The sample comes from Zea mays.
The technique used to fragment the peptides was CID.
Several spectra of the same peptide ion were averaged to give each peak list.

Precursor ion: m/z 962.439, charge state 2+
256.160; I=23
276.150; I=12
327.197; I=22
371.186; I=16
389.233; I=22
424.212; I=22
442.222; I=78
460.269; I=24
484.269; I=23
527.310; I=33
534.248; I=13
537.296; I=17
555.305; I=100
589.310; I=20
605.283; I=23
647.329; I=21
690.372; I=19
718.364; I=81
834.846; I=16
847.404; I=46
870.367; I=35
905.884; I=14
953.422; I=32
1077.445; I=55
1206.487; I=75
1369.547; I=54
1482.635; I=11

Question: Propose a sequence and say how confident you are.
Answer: LAAADLYEDDEEEALEK
Assignment confidence: 99%
Other contenders: nothing close

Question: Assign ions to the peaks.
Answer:
- 256.160: b(3)
- 276.150: y(2)
- 327.197: b(4)
- 371.186: internal AADL
- 389.233: y(3)
- 424.212: b(5)-H2O
- 442.222: b(5)
- 460.269: y(4)
- 527.310: a(6)
- 537.296: b(6)-H2O
- 555.305: b(6)
- 589.310: y(5)
- 690.372: a(7)
- 718.364: b(7)
- 834.846: y(14)²⁺
- 847.404: b(8)
- 870.367: y(15)²⁺
- 905.884: y(16)²⁺
- 953.422: parent-H2O²⁺
- 1077.445: b(10)
- 1206.487: b(11)
- 1369.547: y(11)
- 1482.635: y(12)

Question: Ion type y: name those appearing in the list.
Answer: y2, y3, y4, y5, y11, y12, y14, y15 and y16.

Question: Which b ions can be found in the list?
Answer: b3, b4, b5, b6, b7, b8, b10 and b11.

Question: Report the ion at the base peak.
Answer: m/z 555.305 is b(6): the first 6 residues (LAAADL), charge 1+.

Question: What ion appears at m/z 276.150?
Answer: m/z 276.150: y(2), the last 2 residues (EK), charge 1+.